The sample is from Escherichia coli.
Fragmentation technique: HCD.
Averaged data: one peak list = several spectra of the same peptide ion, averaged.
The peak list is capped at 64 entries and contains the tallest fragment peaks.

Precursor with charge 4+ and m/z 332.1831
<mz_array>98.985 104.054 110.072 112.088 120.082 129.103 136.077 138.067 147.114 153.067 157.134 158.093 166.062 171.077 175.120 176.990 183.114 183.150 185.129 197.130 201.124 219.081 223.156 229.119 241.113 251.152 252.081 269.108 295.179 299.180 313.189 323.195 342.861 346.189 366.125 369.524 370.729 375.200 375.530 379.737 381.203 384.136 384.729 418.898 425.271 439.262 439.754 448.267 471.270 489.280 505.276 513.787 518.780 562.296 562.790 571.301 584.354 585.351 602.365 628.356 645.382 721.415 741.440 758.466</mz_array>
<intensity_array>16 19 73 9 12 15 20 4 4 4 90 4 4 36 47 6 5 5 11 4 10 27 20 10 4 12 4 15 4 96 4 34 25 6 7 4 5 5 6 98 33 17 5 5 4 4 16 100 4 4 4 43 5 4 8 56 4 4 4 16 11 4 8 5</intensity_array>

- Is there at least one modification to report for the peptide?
  No, there is none to report.

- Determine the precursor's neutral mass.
  Multiplying (m/z − 1.00728) by 4 gives a neutral mass of 1324.703 Da.

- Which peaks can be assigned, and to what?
  104.054 is immonium M, 110.072 is immonium H, 112.088 is immonium R-NH3, 157.134 is a2, 158.093 is y1-NH3, 175.120 is y1, 183.114 is int IS-H2O, 185.129 is b2, 201.124 is int IS, 223.156 is int HI-CO, 229.119 is int ID, 241.113 is int MH-CO, 251.152 is int HI, 269.108 is int MH, 299.180 is y7+++, 323.195 is y5++, 342.861 is y8+++, 370.729 is y6-H2O++, 379.737 is y6++, 381.203 is y9+++, 384.136 is int DMH, 418.898 is y10+++, 439.262 is y7-H2O++, 439.754 is y7-NH3++, 448.267 is y7++, 471.270 is int SNLR, 505.276 is y8-NH3++, 513.787 is y8++, 562.296 is y9-H2O++, 562.790 is y9-NH3++, 571.301 is y9++, 628.356 is y5-NH3, 645.382 is y5, 741.440 is y6-NH3, 758.466 is y6

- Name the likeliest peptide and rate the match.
  AIDMHISNLRR
Chance of being right: 99%